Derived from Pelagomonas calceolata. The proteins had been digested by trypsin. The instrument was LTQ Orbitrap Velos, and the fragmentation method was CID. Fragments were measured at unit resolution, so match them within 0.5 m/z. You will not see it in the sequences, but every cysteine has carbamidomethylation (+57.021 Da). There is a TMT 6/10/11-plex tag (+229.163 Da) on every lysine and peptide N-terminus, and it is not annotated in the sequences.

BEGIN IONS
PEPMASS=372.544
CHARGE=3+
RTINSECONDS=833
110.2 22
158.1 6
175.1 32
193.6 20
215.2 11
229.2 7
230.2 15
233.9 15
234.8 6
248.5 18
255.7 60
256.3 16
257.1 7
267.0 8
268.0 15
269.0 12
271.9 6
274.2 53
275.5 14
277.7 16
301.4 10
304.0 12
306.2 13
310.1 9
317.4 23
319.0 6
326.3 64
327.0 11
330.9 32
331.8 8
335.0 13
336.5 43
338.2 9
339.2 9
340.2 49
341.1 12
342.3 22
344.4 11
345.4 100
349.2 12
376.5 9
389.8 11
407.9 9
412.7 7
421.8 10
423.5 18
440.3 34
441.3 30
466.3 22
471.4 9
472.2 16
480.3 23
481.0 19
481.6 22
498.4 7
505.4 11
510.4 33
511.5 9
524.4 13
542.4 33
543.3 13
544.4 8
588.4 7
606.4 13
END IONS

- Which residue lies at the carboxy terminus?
  R (arginine).

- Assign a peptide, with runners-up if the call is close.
  AGM(+15.99)THVVR (confidence 0.90)

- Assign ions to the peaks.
    175.1 y1+
  274.2 y2+
  510.4 y4+
  255.7 y4++
  306.2 y5++
  606.4 b4+
  421.8 b6++
  471.4 b7++
  158.1 y1-NH3+
  340.2 b2-H2O+
  588.4 b4-H2O+
  412.7 b6-H2O++
  110.2 imm H
  511.5 y4+ iso1

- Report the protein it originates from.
  50S ribosomal protein L3, chloroplastic (PCAL00307_LOCUS1041, A0A7S4E2B0), residues 132 to 139 (not unique: other genes encoding it, 1).

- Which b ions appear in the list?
  b4, b6 and b7.